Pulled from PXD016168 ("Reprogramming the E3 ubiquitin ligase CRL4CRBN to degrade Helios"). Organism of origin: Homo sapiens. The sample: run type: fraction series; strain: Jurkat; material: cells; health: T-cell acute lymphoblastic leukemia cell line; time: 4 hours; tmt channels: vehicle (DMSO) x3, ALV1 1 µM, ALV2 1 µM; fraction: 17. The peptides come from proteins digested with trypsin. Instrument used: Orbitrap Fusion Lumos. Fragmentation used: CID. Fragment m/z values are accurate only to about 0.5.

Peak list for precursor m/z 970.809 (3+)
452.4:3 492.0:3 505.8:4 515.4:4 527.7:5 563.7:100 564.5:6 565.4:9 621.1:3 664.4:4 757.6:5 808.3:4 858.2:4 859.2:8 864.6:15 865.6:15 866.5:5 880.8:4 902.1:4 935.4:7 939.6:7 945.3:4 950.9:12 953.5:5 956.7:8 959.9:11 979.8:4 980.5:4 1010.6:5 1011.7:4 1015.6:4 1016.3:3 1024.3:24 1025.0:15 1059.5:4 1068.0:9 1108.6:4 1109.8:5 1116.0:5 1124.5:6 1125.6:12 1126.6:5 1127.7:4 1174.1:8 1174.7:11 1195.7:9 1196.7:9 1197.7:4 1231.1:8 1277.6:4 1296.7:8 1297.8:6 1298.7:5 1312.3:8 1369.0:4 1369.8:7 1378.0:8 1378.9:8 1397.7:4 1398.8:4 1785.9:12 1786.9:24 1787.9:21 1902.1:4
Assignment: [TMT6plex]-ERPTPSLN[Deamidated]NNC[Carbamidomethyl]TTSEDSLVLYNR - high
Elemental formula: C118[13C]4H197N34[15N]O45S; Matched intensity: 46%; Cleavages seen: 12 of 22; Observed mass: 2909.405 Da; Order not fixed by the main ion series: E1-R2, P3-L7, N9-C11, E15-D16, S17-L18, Y21-N22
Fragment ions: 563.7 -> b8++, 1024.3 -> b16++, 864.6 -> y7, 1125.6 -> b8, 950.9 -> y16++, 1785.9 -> y15, 565.4 -> y4, 1195.7 -> y10, 1296.7 -> y11, 1297.8 -> y11 isotope, 1010.6 -> b7, 757.6 -> b11++, 1126.6 -> b8 isotope, 515.4 -> b2, 1011.7 -> b7 isotope, 1369.0 -> b22++, 664.4 -> y5, 1397.7 -> y12, 902.1 -> b14++, 505.8 -> b7++, 452.4 -> y3